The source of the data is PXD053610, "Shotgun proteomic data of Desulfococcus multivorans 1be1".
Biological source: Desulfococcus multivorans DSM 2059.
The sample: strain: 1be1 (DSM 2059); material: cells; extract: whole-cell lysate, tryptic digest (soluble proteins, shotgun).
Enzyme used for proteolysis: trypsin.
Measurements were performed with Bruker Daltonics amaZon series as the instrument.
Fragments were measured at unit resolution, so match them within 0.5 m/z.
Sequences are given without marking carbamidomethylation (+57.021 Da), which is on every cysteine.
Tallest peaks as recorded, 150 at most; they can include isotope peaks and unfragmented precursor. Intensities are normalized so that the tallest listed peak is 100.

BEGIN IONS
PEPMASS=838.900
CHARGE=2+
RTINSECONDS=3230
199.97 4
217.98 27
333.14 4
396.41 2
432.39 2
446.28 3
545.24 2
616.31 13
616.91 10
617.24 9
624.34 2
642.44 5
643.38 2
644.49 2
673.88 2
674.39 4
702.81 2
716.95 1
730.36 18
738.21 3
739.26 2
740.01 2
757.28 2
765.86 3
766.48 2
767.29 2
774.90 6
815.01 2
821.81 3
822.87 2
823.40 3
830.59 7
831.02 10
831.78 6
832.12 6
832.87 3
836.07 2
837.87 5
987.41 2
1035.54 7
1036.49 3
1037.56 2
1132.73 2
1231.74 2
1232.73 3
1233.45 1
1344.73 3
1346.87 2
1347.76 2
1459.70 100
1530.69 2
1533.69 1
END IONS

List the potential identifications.
- AMGADVSCSRPIVDAK, probability 99%

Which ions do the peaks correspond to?
- b14, 1459.70
- b14²⁺, 730.36
- y11²⁺, 616.31
- b10, 1035.54
- y6, 642.44
- y3, 333.14
- y14²⁺, 738.21
- b13, 1344.73
- b10+i, 1036.49
- b5, 446.28
- y6+i, 643.38
- y10, 1132.73
- y12, 1346.87
- y6-H2O, 624.34
- y4, 432.39

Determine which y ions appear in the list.
y3, y4, y6, y10, y11, y12 and y14.

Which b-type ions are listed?
b5, b10, b13 and b14.